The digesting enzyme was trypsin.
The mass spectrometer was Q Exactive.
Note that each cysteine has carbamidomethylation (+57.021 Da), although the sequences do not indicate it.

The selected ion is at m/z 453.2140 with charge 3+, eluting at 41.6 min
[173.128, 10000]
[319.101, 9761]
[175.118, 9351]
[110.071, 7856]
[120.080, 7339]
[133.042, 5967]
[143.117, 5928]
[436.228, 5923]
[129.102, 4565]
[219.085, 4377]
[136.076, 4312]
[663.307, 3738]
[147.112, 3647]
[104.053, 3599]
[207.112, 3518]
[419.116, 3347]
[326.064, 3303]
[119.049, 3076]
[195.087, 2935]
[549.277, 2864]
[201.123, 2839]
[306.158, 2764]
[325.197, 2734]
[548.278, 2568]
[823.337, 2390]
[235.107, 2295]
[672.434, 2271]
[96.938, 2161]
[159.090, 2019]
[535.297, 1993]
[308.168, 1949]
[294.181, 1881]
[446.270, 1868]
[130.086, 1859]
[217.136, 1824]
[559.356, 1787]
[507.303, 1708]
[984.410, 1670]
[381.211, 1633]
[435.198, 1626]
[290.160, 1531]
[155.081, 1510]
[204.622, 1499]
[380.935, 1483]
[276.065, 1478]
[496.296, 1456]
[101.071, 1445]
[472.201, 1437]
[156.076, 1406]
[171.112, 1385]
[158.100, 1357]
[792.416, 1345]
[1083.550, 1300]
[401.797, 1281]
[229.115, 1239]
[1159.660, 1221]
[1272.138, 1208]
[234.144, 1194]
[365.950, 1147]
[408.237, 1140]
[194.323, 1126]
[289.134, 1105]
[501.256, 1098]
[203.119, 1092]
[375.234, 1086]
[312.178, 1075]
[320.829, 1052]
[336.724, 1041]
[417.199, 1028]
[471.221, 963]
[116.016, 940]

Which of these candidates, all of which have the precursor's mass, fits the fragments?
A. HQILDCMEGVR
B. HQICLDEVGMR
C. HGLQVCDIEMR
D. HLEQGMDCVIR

Option C: HGLQVCDIEMR.

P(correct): 0.99
Marked peaks: [(101.071, "imm(Q)"), (104.053, "imm(M)"), (110.071, "imm(H)"), (133.042, "imm(C(cam))"), (175.118, "y1"), (195.087, "b2"), (289.134, "y2-NH3"), (290.160, "b3-H2O"), (306.158, "y2"), (308.168, "b3"), (435.198, "y3"), (436.228, "b4"), (507.303, "a5"), (535.297, "b5"), (548.278, "y4"), (663.307, "y5"), (823.337, "y6")]